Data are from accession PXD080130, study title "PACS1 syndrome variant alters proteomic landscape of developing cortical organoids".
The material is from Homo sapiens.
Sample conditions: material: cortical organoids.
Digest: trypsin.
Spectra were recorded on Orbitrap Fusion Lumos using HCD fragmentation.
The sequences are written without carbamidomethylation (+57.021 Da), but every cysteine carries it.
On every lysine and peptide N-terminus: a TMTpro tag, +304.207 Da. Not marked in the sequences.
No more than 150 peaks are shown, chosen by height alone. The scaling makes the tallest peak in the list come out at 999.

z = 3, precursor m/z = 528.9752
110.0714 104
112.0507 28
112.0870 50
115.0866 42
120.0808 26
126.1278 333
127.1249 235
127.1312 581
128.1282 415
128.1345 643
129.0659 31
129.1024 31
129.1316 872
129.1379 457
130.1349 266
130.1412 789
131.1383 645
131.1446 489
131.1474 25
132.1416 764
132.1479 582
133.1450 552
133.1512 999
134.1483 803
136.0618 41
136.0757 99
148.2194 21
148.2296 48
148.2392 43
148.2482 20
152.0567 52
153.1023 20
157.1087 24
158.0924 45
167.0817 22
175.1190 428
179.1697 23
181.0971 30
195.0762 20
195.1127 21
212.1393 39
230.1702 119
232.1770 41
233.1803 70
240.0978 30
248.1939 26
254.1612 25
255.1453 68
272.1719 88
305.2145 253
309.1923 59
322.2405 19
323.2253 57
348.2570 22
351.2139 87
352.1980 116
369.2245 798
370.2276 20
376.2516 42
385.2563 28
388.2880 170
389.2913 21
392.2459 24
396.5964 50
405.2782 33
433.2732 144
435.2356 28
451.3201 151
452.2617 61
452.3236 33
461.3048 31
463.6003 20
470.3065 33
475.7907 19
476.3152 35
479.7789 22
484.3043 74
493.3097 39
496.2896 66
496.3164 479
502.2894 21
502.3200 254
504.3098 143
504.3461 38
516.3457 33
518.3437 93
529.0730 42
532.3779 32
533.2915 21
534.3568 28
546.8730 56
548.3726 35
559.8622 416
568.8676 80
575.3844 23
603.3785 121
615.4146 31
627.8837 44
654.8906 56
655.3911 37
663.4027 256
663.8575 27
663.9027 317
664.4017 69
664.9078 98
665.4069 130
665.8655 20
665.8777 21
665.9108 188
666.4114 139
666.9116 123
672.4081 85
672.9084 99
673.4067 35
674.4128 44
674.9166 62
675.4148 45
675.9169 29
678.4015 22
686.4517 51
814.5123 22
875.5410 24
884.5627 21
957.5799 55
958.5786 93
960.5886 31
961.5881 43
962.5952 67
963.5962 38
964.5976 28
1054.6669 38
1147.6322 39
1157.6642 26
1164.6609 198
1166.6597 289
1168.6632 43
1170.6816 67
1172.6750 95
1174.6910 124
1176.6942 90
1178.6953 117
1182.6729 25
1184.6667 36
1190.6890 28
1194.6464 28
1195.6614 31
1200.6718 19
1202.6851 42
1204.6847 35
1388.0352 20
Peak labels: immonium R-NH3 at 112.0870, reporter at 126.1278, reporter at 127.1249, reporter at 127.1312, reporter at 128.1282, reporter at 128.1345, reporter at 129.1316, reporter at 129.1379, reporter at 130.1349, reporter at 130.1412, reporter at 131.1383, reporter at 131.1446, reporter at 131.1474, reporter at 132.1416, reporter at 132.1479, reporter at 133.1450, reporter at 133.1512, reporter at 134.1483, y1-H2O at 157.1087, y1-NH3 at 158.0924, y1 at 175.1190, y2-H2O at 254.1612, y2-NH3 at 255.1453, y2 at 272.1719, intact tag at 305.2145, y3-H2O at 351.2139, y3-NH3 at 352.1980, y3 at 369.2245, y3 isotope at 370.2276, a1 at 405.2782, b1 at 433.2732, y4-H3PO4 at 452.2617, a2 at 476.3152, parent-H3PO4(3+) at 496.3164, b2 at 504.3098, b4(2+) at 518.3437, b5-H3PO4(2+) at 559.8622, a3 at 575.3844, b3 at 603.3785, y5-H3PO4 at 884.5627, y7-H3PO4 at 1054.6669
Proposed sequence: QAVKT[Phospho]PPR
Assignment confidence: firm
Runners-up: n/a
Modifications: phosphorylation on T5 | Theoretical neutral mass: 1583.9046 Da | Backbone bonds with an ion: 7 of 7 | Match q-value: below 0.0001 | Source protein: Bromodomain-containing protein 8 (BRD8, Q9H0E9) | Organism: Homo sapiens | Measured neutral mass: 1583.904 Da